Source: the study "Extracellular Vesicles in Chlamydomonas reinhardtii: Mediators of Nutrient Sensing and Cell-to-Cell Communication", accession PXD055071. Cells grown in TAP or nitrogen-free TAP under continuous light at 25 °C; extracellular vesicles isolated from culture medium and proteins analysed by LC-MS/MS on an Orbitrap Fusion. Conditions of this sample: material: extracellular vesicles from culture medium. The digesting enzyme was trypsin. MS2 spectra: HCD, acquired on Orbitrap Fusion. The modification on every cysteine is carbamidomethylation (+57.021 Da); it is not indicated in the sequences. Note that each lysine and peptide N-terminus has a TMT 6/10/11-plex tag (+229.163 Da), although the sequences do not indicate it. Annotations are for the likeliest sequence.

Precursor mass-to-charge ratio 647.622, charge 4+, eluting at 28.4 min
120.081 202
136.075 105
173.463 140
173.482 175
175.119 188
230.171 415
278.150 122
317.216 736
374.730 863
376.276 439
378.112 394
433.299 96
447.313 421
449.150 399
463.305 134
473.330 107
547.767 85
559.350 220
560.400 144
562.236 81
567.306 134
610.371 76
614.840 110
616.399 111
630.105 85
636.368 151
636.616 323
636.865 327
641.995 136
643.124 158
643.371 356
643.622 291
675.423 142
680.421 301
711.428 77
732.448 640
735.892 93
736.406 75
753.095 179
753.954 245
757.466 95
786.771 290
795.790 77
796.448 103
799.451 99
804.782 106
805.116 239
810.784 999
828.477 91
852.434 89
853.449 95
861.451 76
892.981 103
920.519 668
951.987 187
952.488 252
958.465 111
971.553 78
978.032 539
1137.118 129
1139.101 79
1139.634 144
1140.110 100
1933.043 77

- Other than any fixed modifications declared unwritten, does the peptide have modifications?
  None to report.

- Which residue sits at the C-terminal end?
  Arginine, R.

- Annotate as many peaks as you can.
  120.081 immonium F | 175.119 y1 | 230.171 cleaved tag | 317.216 y3(2+) | 374.730 y4(2+) | 559.350 b6(2+) | 614.840 y8(2+) | 616.399 y3-NH3 | 643.124 precursor-H2O(4+) | 643.371 precursor-NH3(4+) | 643.622 precursor-NH3(4+)+i | 680.421 b8(2+) | 735.892 y10(2+) | 753.095 y15(3+) | 753.954 b9(2+) | 805.116 b15(3+) | 920.519 b12(2+) | 971.553 y12(2+) | 978.032 b13(2+)

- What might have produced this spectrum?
  TTTINKLEFFADDTKR
Reliability: fairly high
Next best: none found

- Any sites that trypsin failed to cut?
  After K6 and K15; 2 in total.

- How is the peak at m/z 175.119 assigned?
  m/z 175.119 is assigned as y1, that is, the last residue (R), charge 1+.

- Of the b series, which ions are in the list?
  b6, b8, b9, b12, b13 and b15.